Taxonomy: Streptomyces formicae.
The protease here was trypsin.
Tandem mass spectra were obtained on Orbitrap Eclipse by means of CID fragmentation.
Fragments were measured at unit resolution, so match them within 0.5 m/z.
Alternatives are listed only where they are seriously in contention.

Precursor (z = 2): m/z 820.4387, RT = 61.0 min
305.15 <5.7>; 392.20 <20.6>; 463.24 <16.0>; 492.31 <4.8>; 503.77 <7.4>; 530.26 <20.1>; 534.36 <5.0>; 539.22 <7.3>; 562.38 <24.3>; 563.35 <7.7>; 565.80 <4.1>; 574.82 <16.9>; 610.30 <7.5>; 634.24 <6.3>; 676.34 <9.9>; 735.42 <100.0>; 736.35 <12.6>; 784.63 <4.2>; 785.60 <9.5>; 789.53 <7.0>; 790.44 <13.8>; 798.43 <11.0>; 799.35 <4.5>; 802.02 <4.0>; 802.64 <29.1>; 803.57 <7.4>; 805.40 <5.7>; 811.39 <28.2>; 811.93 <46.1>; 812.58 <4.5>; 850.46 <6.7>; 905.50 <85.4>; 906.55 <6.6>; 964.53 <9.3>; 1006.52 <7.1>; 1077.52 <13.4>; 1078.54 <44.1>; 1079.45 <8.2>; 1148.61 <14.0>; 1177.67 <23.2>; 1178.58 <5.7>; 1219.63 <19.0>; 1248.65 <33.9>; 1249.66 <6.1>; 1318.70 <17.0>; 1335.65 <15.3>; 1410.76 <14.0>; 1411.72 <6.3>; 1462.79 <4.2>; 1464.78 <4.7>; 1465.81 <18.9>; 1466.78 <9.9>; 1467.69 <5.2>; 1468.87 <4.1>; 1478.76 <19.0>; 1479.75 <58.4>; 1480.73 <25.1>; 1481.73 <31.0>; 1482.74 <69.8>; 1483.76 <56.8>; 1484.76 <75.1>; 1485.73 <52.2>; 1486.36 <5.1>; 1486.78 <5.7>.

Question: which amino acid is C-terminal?
Arginine, symbol R.

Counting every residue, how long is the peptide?
13 amino acid residues.

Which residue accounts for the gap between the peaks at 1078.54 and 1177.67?
A gap of 99.13 fits valine (V), residue mass 99.07.

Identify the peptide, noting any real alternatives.
- [TMTpro]-SAVNNDTAAAVFR (prob. 99%)

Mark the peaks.
305.15 -> y2-NH3, 392.20 -> b1, 463.24 -> b2, 492.31 -> y4, 534.36 -> a3, 562.38 -> b3, 563.35 -> y5, 634.24 -> y6, 676.34 -> b4, 735.42 -> y7, 736.35 -> y7 M+1, 790.44 -> b5, 811.93 -> parent-H2O++, 850.46 -> y8, 905.50 -> b6, 906.55 -> b6 M+1, 964.53 -> y9, 1006.52 -> b7, 1077.52 -> b8, 1078.54 -> y10, 1079.45 -> y10 M+1, 1148.61 -> b9, 1177.67 -> y11, 1178.58 -> y11 M+1, 1219.63 -> b10, 1248.65 -> y12, 1249.66 -> y12 M+1, 1318.70 -> b11, 1465.81 -> b12, 1466.78 -> b12 M+1

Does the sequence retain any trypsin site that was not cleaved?
None were missed.

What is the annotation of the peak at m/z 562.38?
The identity of the m/z 562.38 peak is b3: the first 3 residues (SAV), charge 1+.

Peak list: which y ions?
y4, y5, y6, y7, y8, y9, y10, y11 and y12.